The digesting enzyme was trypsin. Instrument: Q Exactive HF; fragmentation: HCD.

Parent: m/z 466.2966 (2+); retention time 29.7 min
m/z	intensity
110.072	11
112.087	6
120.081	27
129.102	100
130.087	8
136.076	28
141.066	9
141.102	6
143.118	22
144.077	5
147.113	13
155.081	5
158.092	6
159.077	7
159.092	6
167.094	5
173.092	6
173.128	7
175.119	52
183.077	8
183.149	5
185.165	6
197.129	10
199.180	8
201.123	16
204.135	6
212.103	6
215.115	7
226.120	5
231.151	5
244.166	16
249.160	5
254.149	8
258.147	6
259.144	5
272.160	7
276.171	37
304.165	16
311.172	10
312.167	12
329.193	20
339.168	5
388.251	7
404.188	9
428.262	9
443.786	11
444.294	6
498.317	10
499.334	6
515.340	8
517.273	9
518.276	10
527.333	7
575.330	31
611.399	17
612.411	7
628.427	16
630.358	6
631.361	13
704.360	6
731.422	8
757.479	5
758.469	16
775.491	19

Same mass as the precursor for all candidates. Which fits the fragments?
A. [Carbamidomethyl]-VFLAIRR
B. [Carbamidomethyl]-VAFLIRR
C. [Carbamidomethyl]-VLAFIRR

A - [Carbamidomethyl]-VFLAIRR.

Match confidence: 85%
Assigned peaks:
  112.087 immonium R-NH3
  120.081 immonium F
  129.102 a1
  158.092 y1-NH3
  175.119 y1
  276.171 a2
  304.165 b2
  388.251 y6++
  498.317 y4-NH3
  515.340 y4
  611.399 y5-NH3
  628.427 y5
  757.479 b6
  758.469 y6-NH3
  775.491 y6